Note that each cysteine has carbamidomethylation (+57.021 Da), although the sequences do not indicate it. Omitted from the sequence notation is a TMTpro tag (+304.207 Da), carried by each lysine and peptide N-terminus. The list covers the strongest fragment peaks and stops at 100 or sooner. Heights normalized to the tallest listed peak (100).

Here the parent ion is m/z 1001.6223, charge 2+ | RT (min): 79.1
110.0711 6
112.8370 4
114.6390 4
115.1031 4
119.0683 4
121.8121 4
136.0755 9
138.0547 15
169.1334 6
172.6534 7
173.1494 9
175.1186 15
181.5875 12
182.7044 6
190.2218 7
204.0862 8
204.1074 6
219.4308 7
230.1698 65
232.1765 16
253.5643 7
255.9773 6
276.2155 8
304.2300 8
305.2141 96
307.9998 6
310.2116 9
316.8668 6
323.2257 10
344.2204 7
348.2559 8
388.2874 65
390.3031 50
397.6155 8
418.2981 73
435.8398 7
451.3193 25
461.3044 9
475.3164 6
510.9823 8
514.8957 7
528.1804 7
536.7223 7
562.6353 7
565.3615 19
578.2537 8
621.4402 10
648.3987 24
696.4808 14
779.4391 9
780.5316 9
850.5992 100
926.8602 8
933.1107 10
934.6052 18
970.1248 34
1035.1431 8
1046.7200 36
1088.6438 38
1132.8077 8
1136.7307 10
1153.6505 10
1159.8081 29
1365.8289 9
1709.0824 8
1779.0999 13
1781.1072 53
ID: IKPVLM[Oxidation]MNK
Posterior probability: 55%
Runners-up: IKPVLMM[Oxidation]NK, 45%
The site of the modification is ambiguous.
Protein: Elongation factor 2 (Eef2, P58252)
Location: 151-159
Organism: Mus musculus
Fragment annotation (first sequence): y1 +K (451.3193) | y2 +N (565.3615) | b1 +I (418.2981) | b2 +K (850.5992) | b4 +PV (1046.7200) | b5 +L (1159.8081) | y4-64 (779.4391) | y7-64 (1088.6438) | a1 (390.3031) | int. PVL (310.2116) | whole tag (305.2141)

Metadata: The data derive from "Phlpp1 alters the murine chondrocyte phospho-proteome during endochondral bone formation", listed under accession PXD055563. Species of origin: Mus musculus. Sample details: material: chondrocytes; extract: total protein (unenriched); fraction: 04. Proteins were subjected to digestion with trypsin. Spectra were acquired on Orbitrap Fusion Lumos.